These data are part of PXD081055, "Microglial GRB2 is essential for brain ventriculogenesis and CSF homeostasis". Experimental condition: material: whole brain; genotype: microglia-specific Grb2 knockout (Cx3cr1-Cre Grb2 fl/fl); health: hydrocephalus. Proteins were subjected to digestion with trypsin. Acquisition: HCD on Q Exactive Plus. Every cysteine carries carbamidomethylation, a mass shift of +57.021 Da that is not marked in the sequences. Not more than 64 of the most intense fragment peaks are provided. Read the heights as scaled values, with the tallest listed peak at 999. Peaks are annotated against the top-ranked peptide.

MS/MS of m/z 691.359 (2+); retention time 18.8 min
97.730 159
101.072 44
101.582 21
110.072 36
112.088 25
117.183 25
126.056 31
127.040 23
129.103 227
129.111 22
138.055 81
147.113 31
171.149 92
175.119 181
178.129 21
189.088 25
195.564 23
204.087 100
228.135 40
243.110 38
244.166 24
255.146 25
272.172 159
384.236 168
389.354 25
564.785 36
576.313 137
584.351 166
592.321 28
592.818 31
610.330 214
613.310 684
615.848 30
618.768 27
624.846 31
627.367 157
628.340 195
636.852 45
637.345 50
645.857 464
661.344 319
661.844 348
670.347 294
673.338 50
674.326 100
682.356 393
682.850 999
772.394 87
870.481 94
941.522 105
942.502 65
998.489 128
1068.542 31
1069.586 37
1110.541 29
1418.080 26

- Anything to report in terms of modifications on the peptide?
  Nope.

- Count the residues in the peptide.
  The peptide is 11 residues long.

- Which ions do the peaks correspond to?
  175.119 (y1); 272.172 (y2); 772.394 (y6); 998.489 (y8); 228.135 (b2); 384.236 (b3); 610.330 (b5); 1110.541 (b9); 255.146 (y2-NH3); 592.321 (b5-H2O); 682.356 (parent-H2O++); 682.850 (parent-NH3++); 101.072 (Q immonium); 112.088 (R-NH3 immonium)

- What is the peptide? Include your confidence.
  1) VQRPEPSCRPR: confident, 98%

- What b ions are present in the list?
  b2, b3, b5 and b9.

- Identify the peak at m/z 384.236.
  m/z 384.236 corresponds to b3, i.e. the first 3 residues (VQR), charge 1+.

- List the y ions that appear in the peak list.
  y1, y2, y6 and y8.

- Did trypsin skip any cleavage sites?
  The peptide contains none.